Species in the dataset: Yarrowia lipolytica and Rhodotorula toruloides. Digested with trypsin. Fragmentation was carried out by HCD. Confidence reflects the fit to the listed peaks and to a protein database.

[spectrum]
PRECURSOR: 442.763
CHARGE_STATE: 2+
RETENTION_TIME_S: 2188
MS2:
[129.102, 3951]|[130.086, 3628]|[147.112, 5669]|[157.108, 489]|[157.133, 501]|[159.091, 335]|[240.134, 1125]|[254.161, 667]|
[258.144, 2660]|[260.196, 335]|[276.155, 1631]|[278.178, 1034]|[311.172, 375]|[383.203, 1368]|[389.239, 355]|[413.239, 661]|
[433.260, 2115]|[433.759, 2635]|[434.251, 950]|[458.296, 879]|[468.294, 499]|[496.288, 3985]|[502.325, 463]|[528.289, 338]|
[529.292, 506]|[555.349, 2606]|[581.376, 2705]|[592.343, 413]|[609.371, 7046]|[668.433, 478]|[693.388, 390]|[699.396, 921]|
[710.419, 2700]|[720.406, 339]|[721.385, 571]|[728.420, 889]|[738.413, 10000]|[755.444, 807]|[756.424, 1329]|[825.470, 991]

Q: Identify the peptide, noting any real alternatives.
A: RPELLEK
Certainty: 99%

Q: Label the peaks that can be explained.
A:
y1-H2O+	129.102
y1-NH3+	130.086
y1+	147.112
b4-NH3++	240.134
b2+	254.161
y2-H2O+	258.144
y2+	276.155
b3+	383.203
y3+	389.239
precursor-H2O++	433.759
precursor-NH3++	434.251
a4+	468.294
b4+	496.288
y4+	502.325
a5+	581.376
b5-NH3+	592.343
b5+	609.371
a6+	710.419
b6-H2O+	720.406
b6-NH3+	721.385
y6+	728.420
b6+	738.413

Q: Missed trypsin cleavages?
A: No site was missed.

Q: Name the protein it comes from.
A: fructose-bisphosphate aldolase (FGENESH: predicted gene_7.294, A0A0K3CGG0, Rhodotorula toruloides), residues 583 to 589; number of other genes with the same peptide: 4.

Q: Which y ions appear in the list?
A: y1, y2, y3, y4 and y6.